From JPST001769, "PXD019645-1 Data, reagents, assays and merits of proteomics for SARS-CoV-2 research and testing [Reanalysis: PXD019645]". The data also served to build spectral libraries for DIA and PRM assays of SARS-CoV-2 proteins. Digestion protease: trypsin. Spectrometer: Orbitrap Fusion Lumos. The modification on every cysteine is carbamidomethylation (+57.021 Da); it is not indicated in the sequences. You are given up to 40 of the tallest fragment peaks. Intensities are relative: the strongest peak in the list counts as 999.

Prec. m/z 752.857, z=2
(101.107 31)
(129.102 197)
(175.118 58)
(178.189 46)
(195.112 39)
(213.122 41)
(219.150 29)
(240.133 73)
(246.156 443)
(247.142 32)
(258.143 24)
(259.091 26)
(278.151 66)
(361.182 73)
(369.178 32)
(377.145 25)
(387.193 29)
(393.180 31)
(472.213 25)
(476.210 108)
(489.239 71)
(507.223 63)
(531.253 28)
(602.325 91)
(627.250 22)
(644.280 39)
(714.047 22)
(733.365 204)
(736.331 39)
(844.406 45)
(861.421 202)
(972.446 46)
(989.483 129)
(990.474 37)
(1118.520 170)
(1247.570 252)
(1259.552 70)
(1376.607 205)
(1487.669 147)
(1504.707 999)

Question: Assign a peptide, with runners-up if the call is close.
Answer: KEEEQQMLQDAR
Probability: 99%

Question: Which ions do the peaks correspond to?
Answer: precursor at 1504.71; y(2) at 246.16; y(10) at 1247.57; y(11) at 1376.61; y(6) at 733.37; y(7) at 861.42; y(9) at 1118.52; y(8) at 989.48; y(5) at 602.33; b(2)-H2O at 240.13; y(3) at 361.18; y(4) at 489.24; b(10) at 1259.55; y(1) at 175.12; y(8)-NH3 at 972.45; y(7)-NH3 at 844.41; b(5) at 644.28; b(3)-H2O at 369.18; a(1) at 101.11; b(3) at 387.19; internal EE at 259.09; y(4)-NH3 at 472.21; b(2) at 258.14; b(5)-NH3 at 627.25